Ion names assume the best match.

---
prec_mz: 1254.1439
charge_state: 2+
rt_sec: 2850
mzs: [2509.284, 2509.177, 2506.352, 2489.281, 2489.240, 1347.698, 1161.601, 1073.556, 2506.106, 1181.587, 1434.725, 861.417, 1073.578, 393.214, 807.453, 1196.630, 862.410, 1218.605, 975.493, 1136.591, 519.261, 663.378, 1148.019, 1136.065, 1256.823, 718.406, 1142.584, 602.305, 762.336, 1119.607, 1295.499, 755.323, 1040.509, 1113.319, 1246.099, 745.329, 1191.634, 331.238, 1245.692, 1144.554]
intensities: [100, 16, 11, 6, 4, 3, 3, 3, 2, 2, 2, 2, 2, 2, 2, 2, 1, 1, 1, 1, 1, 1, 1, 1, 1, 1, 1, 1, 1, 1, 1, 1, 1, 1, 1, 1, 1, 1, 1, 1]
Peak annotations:
331.238 y3
807.453 y7
1136.591 y10
1347.698 y12
1434.725 y13
519.261 b4
762.336 b6
861.417 b7
1073.556 b9
745.329 b6-NH3
1142.584 b10-H2O
Assignment: EFKNENVLVSPNSNQSIFEALK
Conf.: 90%
Modifications: none; Chemical formula: C111H175N29O37; Cleavages seen: 8 of 21; Source protein: Aminopeptidase P family protein (D1632_08100, A0A3M7LA11); Protein's organism: Chryseobacterium nematophagum; Measured neutral mass: 2506.273 Da; Order taken from the database: E1-N4, E5-N6, L8-V9, P11-N12, S13-Q15, S16-E19, A20-K22

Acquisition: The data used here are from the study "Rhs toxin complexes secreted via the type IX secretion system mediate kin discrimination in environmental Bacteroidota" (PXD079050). Sample origin: Chryseobacterium nematophagum. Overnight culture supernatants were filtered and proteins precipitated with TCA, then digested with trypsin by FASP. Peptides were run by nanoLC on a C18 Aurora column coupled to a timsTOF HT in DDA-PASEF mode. Recorded for this sample: material: culture supernatant (secreted proteins); time: overnight culture; extract: TCA precipitation. The digesting enzyme was trypsin. Instrument: timsTOF HT.